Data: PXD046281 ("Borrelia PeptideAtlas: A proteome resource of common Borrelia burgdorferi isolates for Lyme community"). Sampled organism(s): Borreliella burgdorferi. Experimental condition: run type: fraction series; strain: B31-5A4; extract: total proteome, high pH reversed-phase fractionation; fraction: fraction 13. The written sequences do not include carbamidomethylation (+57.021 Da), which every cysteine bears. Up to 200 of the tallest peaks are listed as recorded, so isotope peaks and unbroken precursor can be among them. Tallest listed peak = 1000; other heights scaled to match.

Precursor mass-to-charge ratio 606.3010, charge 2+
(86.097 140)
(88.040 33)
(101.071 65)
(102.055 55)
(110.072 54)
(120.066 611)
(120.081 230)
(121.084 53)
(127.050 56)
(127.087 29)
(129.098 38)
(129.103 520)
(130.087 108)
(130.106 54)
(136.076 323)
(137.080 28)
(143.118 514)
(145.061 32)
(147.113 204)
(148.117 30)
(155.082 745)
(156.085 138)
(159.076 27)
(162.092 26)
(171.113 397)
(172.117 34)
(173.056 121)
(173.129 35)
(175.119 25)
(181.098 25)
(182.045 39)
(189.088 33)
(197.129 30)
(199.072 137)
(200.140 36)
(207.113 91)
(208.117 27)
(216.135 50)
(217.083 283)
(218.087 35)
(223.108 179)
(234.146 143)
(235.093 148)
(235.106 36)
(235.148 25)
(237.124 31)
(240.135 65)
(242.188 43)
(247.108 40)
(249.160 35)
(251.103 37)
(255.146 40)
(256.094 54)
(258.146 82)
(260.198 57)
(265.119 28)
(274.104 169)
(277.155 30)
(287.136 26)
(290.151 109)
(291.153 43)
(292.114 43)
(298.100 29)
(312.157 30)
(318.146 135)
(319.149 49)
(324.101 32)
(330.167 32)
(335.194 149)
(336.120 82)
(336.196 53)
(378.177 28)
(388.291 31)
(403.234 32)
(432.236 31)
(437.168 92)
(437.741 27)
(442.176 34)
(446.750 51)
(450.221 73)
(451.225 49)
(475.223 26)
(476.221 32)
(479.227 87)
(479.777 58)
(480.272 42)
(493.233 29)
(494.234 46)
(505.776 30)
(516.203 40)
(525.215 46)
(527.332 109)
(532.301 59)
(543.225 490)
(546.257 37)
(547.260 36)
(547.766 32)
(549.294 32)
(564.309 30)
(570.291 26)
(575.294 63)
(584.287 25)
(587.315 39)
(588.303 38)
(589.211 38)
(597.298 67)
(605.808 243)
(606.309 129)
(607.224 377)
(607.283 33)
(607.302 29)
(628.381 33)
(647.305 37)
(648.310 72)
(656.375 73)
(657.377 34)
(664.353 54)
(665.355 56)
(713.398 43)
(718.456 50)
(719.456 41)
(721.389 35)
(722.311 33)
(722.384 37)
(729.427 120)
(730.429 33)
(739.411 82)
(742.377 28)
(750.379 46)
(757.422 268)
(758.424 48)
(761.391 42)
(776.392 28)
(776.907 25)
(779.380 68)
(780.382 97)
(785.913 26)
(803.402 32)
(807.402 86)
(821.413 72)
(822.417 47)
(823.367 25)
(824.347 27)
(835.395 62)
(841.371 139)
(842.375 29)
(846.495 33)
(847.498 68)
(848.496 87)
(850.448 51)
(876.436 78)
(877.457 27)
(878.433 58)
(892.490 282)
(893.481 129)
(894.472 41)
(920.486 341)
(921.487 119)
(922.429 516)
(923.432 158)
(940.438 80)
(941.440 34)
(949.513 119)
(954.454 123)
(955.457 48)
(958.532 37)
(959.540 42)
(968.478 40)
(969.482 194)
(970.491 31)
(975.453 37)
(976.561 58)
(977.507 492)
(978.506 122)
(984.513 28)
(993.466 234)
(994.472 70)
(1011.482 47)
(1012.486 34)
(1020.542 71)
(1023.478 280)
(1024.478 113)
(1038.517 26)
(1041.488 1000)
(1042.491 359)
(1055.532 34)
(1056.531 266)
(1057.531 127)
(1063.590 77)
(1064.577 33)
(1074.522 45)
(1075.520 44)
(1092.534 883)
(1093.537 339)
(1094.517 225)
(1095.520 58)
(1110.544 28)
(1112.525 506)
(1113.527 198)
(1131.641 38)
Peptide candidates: none found
Precursor neutral mass: 1210.587 Da